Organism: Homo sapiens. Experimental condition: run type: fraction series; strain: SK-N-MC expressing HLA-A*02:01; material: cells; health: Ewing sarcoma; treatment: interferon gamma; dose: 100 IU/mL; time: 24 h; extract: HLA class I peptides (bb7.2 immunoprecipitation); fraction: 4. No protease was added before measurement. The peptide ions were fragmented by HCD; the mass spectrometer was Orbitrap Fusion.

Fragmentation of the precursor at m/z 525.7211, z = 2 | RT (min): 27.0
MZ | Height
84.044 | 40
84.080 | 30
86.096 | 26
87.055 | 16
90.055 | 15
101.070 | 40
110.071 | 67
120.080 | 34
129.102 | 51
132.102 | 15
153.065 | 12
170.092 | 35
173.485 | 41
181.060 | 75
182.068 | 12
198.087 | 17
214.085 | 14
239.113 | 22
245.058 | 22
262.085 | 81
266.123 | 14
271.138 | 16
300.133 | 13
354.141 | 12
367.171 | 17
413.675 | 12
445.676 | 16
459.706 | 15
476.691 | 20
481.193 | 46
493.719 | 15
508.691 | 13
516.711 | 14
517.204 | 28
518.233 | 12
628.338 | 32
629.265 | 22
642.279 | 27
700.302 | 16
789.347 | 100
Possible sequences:
#1 NM(ox)FDTHQAA [99%]
Monoisotopic mass: 1049.4236 Da
Intensity explained: 59%
Bond coverage: 4 of 8
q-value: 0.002
From protein: Exosome complex component 10 (EXOSC10, Q01780)
Position in protein: 385-393
Precursor neutral mass: 1049.428 Da
Matched peaks:
ion	m/z
y1	90.055
y6	642.279
y7	789.347
b2	262.085
b7^2	445.676
b8^2	481.193
y3-H2O	271.138
b2-CH4SO	198.087
b2-NH3	245.058
a1	87.055
precursor-CH4SO^2	493.719
precursor-H2O^2	516.711
precursor-NH3^2	517.204
int TH	239.113
int HQ	266.123
int DTH	354.141
int THQ	367.171
immonium Q-NH3	84.044
immonium Q	101.070
immonium H	110.071
immonium F	120.080